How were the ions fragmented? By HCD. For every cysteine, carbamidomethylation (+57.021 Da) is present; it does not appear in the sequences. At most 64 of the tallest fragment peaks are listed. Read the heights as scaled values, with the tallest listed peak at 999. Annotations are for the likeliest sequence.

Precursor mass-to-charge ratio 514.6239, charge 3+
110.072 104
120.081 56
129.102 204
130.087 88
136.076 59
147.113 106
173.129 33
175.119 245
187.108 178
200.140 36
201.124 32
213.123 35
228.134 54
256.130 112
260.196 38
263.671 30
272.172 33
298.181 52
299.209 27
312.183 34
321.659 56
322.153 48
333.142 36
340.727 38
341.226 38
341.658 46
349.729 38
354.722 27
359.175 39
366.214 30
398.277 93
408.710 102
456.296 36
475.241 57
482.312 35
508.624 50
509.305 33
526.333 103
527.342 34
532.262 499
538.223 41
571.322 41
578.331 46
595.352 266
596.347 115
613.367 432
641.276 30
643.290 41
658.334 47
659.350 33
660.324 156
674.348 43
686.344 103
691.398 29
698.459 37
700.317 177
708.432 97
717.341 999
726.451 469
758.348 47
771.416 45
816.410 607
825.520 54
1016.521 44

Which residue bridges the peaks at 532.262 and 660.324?
The peaks are 128.062 apart, matching glutamine (Q) with residue mass 128.059.

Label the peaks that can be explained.
110.072 = imm. H, 136.076 = imm. Y, 173.129 = internal-SI-CO, 175.119 = y1, 200.140 = internal-VQ-CO, 201.124 = internal-SI, 228.134 = internal-VQ, 263.671 = b5^2, 298.181 = b6-H2O^2, 299.209 = b3, 322.153 = y5-NH3^2, 354.722 = b7-H2O^2, 359.175 = y6^2, 398.277 = b4, 408.710 = y7^2, 475.241 = y3, 508.624 = prec-H2O^3, 509.305 = b5-NH3, 526.333 = b5, 532.262 = y4, 595.352 = b6-H2O, 596.347 = b6-NH3, 613.367 = b6, 643.290 = y5-NH3, 660.324 = y5, 698.459 = a7, 700.317 = y6-NH3, 708.432 = b7-H2O, 717.341 = y6, 726.451 = b7, 816.410 = y7, 825.520 = b8, 1016.521 = y9

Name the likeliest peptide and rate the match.
KGIVQSIVGQGYHR
ID confidence: high

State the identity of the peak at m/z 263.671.
Peak at m/z 263.671, assigned b5^2: the first 5 residues (KGIVQ), charge 2+.

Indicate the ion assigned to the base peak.
You are looking at y6 at m/z 717.341, which corresponds to the last 6 residues (GQGYHR), charge 1+.

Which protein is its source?
CCR4-NOT transcription complex subunit 10 (CNOT10, Q9H9A5), residues 418 to 431.